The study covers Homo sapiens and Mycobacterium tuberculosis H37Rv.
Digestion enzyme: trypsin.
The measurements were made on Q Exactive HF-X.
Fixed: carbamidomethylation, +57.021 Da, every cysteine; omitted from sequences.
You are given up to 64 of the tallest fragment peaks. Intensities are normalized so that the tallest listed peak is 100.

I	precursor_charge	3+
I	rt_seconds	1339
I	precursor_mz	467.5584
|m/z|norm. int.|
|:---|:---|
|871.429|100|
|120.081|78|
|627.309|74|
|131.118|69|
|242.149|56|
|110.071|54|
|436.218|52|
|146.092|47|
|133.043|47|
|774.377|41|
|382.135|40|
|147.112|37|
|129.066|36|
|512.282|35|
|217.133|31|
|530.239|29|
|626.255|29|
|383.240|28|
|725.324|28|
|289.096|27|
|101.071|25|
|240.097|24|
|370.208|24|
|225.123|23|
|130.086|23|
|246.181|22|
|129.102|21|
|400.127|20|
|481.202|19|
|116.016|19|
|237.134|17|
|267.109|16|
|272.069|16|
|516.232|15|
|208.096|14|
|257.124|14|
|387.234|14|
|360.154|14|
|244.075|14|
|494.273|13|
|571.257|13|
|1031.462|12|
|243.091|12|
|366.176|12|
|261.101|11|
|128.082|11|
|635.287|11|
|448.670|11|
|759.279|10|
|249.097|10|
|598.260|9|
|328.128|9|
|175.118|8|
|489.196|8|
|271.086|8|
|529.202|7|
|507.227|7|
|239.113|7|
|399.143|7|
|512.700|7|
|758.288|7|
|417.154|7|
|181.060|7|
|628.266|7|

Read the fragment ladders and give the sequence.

Taking the precursor at m/z 467.5584 with its charge of 3+, we get a neutral mass of 1399.653 Da.

y ladder from the C-terminus, baseline water + proton = 19.018:
y1 147.112: +128.094 = K
y2 246.181: +99.069 = V
y3 383.240: +137.059 = H
y4 512.282: +129.042 = E
y5 627.309: +115.027 = D
y6 774.377: +147.068 = F
y7 871.429: +97.052 = P
y8 1031.462: +160.033 = C(+57.02)
Subtract the last y ion from the whole peptide (MH+): 369.20 = residues not identified by this step

The b ladder begins at 1.007 (a proton) and is read from the N-terminus:
b2 242.149: +241.142 = a gap that may be L/I + Q (this step gives no order)
b3 370.208: +128.059 = Q
b4 530.239: +160.031 = C(+57.02)

These steps get as far as {241.142}QCPFDEHVK, leaving the gaps open.

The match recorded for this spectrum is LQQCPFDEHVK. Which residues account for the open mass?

241.142: LQ, 241.143 by calculation
The whole peptide comes to 1399.655 Da, against 1399.653 measured.

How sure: high, 99%
Ions assigned:
m/z 147.112: y1
m/z 246.181: y2
m/z 383.240: y3
m/z 512.282: y4
m/z 627.309: y5
m/z 774.377: y6
m/z 871.429: y7
m/z 436.218: y7++
m/z 1031.462: y8
m/z 516.232: y8++
m/z 242.149: b2
m/z 370.208: b3
m/z 530.239: b4
m/z 129.102: y1-H2O
m/z 130.086: y1-NH3
m/z 494.273: y4-H2O
m/z 507.227: y8-H2O++
m/z 571.257: y9-H2O++
m/z 635.287: y10-H2O++
m/z 225.123: b2-NH3
m/z 237.134: HV internal
m/z 239.113: EH-CO internal
m/z 249.097: EH-H2O internal
m/z 257.124: QQ internal
m/z 261.101: QC-CO internal
m/z 267.109: EH internal
m/z 289.096: QC internal
m/z 360.154: PFD internal
m/z 366.176: EHV internal
m/z 382.135: DEH internal
m/z 417.154: QQC internal
m/z 481.202: DEHV internal
m/z 489.196: PFDE internal
m/z 529.202: FDEH internal
m/z 626.255: PFDEH internal
m/z 725.324: PFDEHV internal
m/z 101.071: Q immonium
m/z 110.071: H immonium
m/z 120.081: F immonium
m/z 133.043: C(cam) immonium